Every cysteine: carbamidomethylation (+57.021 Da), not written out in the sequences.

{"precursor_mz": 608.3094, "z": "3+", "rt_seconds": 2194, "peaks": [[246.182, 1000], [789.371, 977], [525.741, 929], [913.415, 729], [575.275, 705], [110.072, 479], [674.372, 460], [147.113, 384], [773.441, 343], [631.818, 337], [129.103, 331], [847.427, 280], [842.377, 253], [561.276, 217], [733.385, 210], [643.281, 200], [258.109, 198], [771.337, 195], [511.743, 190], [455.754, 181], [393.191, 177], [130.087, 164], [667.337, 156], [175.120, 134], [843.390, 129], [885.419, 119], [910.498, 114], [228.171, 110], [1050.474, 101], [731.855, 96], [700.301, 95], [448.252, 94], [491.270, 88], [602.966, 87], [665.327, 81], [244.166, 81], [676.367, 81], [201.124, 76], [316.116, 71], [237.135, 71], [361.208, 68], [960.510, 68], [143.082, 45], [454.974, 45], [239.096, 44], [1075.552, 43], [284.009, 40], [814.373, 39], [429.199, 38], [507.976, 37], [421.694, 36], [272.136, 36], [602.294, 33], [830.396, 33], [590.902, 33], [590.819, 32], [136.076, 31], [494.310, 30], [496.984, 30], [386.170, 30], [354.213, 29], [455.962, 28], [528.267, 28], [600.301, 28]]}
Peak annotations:
m/z 110.072: immonium H
m/z 129.103: y1-18
m/z 130.087: y1-17
m/z 143.082: int. AA
m/z 147.113: y1
m/z 228.171: y2-18
m/z 237.135: int. HV
m/z 246.182: y2
m/z 258.109: int. EQ
m/z 316.116: int. AED
m/z 361.208: y3
m/z 386.170: b7^2+
m/z 421.694: b8^2+
m/z 429.199: int. IAED
m/z 455.754: y8^2+
m/z 491.270: y9^2+
m/z 525.741: b10^2+
m/z 575.275: b11^2+
m/z 590.819: y12^2+
m/z 631.818: b12^2+
m/z 643.281: b5
m/z 667.337: b13^2+
m/z 674.372: y6
m/z 700.301: b6
m/z 731.855: b14^2+
m/z 771.337: b7
m/z 773.441: y7
m/z 789.371: b15^2+
m/z 830.396: b16-17^2+
m/z 842.377: b8
m/z 885.419: a9
m/z 910.498: y8
m/z 913.415: b9
m/z 1050.474: b10
Leading candidate: RNEQN[Deamidated]GAAAHVIAEDVK
Conf.: about even
Runners-up: RN[Deamidated]EQNGAAAHVIAEDVK, about even
Too few site-determining ions to place the modification firmly.

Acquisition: The biological material was derived from Homo sapiens. Enzymatic digestion was performed using trypsin. The spectra were recorded with HCD fragmentation.